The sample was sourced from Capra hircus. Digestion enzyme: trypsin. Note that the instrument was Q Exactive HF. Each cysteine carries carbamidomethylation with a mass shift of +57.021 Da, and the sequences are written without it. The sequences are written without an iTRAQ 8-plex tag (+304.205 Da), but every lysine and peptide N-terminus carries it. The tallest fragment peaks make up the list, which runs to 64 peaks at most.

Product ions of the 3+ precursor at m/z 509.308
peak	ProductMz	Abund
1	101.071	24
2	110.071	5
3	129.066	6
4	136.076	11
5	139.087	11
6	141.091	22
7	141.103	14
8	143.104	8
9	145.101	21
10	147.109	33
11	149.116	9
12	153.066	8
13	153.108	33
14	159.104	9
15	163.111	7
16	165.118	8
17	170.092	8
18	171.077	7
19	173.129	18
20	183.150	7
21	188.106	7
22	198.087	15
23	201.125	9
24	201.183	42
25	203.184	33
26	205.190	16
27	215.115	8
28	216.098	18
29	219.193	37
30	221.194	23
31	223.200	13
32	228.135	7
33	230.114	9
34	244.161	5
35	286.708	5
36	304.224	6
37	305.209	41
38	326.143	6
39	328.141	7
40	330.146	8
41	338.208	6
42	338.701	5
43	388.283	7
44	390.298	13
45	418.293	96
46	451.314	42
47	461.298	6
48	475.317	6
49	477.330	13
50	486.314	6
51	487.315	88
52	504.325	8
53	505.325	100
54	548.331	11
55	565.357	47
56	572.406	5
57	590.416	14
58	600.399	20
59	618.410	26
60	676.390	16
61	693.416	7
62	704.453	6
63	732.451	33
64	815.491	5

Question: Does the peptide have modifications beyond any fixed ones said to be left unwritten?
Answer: No modifications to list.

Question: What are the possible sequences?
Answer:
#1 LSINTQNK (confidence 0.99)

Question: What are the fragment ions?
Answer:
y1+ 451.314
y2+ 565.357
y3+ 693.416
b1+ 418.293
b2+ 505.325
b3+ 618.410
b4+ 732.451
y2-NH3+ 548.331
y3-NH3+ 676.390
y3-NH3++ 338.701
b2-H2O+ 487.315
b3-H2O+ 600.399
b5-H2O+ 815.491
a1+ 390.298
a2+ 477.330
a3+ 590.416
a4+ 704.453
NT-H2O internal 198.087
NT internal 216.098
TQ internal 230.114
Q immonium 101.071
whole tag 305.209

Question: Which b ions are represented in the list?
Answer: b1, b2, b3 and b4.

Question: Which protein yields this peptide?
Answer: Complement C3 (C3, Q2UVX4, Bos taurus), residues 407 to 414; the same sequence is also encoded elsewhere (other genes: 11).

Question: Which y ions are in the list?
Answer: y1, y2 and y3.

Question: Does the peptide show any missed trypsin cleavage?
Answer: None were missed.